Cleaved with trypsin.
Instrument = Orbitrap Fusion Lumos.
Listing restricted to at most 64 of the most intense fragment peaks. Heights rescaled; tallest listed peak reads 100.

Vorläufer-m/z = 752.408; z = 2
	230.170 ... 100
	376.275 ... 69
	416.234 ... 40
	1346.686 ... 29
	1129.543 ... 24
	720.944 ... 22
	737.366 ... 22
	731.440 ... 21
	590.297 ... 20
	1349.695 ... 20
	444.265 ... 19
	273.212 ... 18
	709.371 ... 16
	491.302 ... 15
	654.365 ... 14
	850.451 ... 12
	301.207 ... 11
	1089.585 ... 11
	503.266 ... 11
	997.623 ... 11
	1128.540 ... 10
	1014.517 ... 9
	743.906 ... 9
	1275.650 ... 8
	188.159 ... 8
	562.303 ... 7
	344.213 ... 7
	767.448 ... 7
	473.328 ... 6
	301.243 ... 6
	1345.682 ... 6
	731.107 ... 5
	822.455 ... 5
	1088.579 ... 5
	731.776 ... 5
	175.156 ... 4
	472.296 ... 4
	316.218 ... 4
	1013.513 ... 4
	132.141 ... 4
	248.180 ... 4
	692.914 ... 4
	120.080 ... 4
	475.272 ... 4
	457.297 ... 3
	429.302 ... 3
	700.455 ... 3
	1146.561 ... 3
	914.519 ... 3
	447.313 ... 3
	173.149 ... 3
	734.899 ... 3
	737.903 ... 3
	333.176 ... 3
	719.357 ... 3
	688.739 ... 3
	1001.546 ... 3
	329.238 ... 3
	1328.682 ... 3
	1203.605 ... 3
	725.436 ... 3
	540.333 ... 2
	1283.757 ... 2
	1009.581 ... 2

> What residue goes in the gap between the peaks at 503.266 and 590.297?
Delta = 87.031; match: serine (S) (residue mass 87.032).

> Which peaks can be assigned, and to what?
y1+ (376.28), y2+ (491.30), y3+ (654.37), y4+ (767.45), y5+ (914.52), y6+ (1001.55), y7+ (1088.58), y8+ (1203.61), b1+ (301.21), b2+ (416.23), b3+ (503.27), b4+ (590.30), b5+ (737.37), b6+ (850.45), b7+ (1013.51), b8+ (1128.54), b5-H2O+ (719.36), a1+ (273.21), a3+ (475.27), a4+ (562.30), a5+ (709.37), a6+ (822.46), imm(F) (120.08), whole tag (230.17)

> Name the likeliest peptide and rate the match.
* (tmt)-ADSSFLYDK(tmt) (99%)

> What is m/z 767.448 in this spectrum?
The m/z 767.448 peak is y4+, meaning the last 4 residues (LYDK), charge 1+.

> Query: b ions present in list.
b1, b2, b3, b4, b5, b6, b7 and b8.

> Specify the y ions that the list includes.
y1, y2, y3, y4, y5, y6, y7 and y8.